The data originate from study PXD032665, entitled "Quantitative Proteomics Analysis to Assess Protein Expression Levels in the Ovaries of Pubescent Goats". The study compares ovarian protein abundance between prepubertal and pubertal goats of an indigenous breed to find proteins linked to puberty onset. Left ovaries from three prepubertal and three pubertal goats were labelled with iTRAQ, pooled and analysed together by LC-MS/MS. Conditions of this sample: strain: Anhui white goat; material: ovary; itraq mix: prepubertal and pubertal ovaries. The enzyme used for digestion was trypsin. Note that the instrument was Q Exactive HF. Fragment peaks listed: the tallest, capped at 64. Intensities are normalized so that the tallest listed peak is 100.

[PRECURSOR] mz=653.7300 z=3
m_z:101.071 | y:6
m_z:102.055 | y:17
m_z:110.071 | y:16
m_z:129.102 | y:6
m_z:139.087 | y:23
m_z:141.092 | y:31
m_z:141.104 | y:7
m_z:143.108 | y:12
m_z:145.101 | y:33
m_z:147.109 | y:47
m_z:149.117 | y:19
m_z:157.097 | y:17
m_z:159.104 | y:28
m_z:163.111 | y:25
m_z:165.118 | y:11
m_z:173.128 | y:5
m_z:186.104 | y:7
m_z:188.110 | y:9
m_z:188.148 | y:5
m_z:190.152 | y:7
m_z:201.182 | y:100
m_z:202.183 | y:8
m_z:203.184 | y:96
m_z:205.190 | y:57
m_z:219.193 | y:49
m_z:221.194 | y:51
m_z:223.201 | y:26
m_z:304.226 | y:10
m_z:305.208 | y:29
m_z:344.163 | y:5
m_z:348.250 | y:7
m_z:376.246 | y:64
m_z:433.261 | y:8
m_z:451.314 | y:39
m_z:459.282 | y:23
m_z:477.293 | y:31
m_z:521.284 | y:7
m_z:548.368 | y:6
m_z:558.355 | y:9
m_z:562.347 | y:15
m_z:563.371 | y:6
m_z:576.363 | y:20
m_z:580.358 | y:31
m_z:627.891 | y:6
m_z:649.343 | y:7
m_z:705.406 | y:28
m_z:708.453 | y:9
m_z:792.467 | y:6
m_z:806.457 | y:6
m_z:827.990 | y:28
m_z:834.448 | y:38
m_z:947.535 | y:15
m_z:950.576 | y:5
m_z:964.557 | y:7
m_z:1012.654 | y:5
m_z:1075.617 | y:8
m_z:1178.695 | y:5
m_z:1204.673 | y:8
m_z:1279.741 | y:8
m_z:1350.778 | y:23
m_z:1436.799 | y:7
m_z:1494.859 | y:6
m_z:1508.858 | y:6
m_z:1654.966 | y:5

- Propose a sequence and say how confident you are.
  (itraq8)-ATVEELK(itraq8)EK(itraq8)
Chance of being right: 0.99
Other contenders: none in contention

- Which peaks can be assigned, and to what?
  102.055 (Imm-E), 305.208 (whole tag), 348.250 (a1), 376.246 (b1), 451.314 (y1), 459.282 (b2-H2O), 477.293 (b2), 548.368 (a3), 558.355 (b3-H2O), 562.347 (y2-H2O), 563.371 (y4(2+)), 576.363 (b3), 580.358 (y2), 627.891 (y5(2+)), 705.406 (b4), 792.467 (y8(2+)), 834.448 (b5), 947.535 (b6), 1012.654 (y3), 1508.858 (b8)

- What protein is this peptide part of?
  Luc7-like protein (LUC7L3, A0A452EDC9), residues 225 to 233; the same sequence is also encoded elsewhere (other genes: 2).

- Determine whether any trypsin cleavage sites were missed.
  Uncut after K7; total 1.

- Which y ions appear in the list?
  y1, y2, y3, y4, y5 and y8.